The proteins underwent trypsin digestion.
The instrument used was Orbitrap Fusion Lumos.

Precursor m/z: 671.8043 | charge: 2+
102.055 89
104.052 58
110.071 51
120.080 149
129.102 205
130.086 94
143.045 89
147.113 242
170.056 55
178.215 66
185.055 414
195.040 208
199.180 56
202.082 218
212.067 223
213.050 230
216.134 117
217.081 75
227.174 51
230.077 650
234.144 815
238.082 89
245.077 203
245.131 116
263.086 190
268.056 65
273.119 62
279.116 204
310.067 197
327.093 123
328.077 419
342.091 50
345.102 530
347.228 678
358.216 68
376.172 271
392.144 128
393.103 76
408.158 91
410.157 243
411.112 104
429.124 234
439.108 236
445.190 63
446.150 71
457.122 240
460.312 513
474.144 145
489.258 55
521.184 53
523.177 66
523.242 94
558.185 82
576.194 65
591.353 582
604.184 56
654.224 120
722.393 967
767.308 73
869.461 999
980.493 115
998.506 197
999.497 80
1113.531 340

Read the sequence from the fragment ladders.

The precursor m/z of 671.8043 at charge 2+ translates to a neutral mass of 1341.594 Da.

In the y series, reading runs from the C-terminus and begins at water plus a proton (19.018):
y1 147.113: +128.095 = K
y2 234.144: +87.031 = S
y3 347.228: +113.084 = L/I
y4 460.312: +113.084 = L/I
y5 591.353: +131.041 = M
y6 722.393: +131.040 = M
y7 869.461: +147.068 = F
y8 998.506: +129.045 = E
y9 1113.531: +115.025 = D
Step from the final y ion to the whole peptide (MH+): 229.07 = maybe D + N; order not shown

Start at 1.007 (a proton) and follow the b series from the N-terminus:
b2 230.077: +229.070 = maybe D + N; order not shown
b3 345.102: +115.025 = D
b4 474.144: +129.042 = E

Sequence with mass gaps: <gap 229.070>DEFMMLLSK. I and L are not distinguished.

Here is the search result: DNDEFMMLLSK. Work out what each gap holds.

DN accounts for the 229.070 gap (calc. 229.070).
The peptide's calculated mass is 1341.594 Da.

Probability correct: 99%
Peak labels: 147.11 is y_1; 234.14 is y_2; 347.23 is y_3; 460.31 is y_4; 591.35 is y_5; 722.39 is y_6; 869.46 is y_7; 998.51 is y_8; 1113.53 is y_9; 230.08 is b_2; 345.10 is b_3; 474.14 is b_4; 129.10 is y_1-H2O; 130.09 is y_1-NH3; 216.13 is y_2-H2O; 980.49 is y_8-H2O; 212.07 is b_2-H2O; 213.05 is b_2-NH3; 327.09 is b_3-H2O; 328.08 is b_3-NH3; 457.12 is b_4-NH3; 604.18 is b_5-NH3; 202.08 is a_2; 446.15 is a_4; 199.18 is internal LL-CO; 217.08 is internal DE-CO; 227.17 is internal LL; 245.08 is internal DE; 245.13 is internal ML; 263.09 is internal MM; 279.12 is internal FM; 358.22 is internal MLL; 376.17 is internal MML; 392.14 is internal DEF; 408.16 is internal EFM; 410.16 is internal FMM; 489.26 is internal MMLL; 523.24 is internal FMML; 102.06 is imm(E); 104.05 is imm(M); 120.08 is imm(F)